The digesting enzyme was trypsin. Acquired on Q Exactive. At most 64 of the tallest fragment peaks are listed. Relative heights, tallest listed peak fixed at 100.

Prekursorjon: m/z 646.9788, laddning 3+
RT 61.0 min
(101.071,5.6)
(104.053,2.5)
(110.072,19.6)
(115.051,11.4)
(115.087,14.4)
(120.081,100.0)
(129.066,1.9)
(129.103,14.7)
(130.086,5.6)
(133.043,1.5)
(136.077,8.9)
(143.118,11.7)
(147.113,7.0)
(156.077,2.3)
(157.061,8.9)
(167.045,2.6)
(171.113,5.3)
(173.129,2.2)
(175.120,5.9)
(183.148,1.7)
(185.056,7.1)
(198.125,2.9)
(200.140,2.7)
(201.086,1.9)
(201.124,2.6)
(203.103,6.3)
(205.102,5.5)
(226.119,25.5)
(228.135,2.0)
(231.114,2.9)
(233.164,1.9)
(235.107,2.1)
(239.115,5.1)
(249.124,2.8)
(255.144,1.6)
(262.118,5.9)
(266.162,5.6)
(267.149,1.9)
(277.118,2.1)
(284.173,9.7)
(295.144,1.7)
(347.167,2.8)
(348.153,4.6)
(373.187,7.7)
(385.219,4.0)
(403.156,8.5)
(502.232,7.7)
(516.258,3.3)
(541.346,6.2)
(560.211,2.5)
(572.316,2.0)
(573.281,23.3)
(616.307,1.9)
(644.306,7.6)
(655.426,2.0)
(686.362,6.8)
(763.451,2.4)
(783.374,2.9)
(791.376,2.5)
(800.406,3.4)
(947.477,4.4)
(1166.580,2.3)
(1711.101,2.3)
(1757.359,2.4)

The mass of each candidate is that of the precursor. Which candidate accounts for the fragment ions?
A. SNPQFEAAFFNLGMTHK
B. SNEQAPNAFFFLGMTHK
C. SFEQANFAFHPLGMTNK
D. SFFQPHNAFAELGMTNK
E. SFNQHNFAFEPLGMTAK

A, which is SNPQFEAAFFNLGMTHK. b and y ions matched to peaks: 8 for A, 6 for B, 2 for C, 2 for D and 2 for E.

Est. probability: 0.99
Peak identities: 101.071 [imm. Q], 104.053 [imm. M], 110.072 [imm. H], 120.081 [imm. F], 129.103 [y1-18], 130.086 [y1-17], 143.118 [internal LG-28], 147.113 [y1], 171.113 [internal LG], 185.056 [b2-17], 198.125 [internal PQ-28], 200.140 [internal NL-28], 201.086 [internal EA], 226.119 [internal PQ], 228.135 [internal NL], 239.115 [internal TH], 249.124 [internal FE-28], 262.118 [internal FN], 266.162 [y2-18], 267.149 [y2-17], 277.118 [internal FE], 284.173 [y2], 295.144 [internal FF], 348.153 [internal FEA], 373.187 [internal PQF], 385.219 [y3], 502.232 [internal PQFE], 516.258 [y4], 573.281 [y5], 644.306 [internal PQFEAA], 686.362 [y6], 783.374 [y7-17], 800.406 [y7], 947.477 [y8]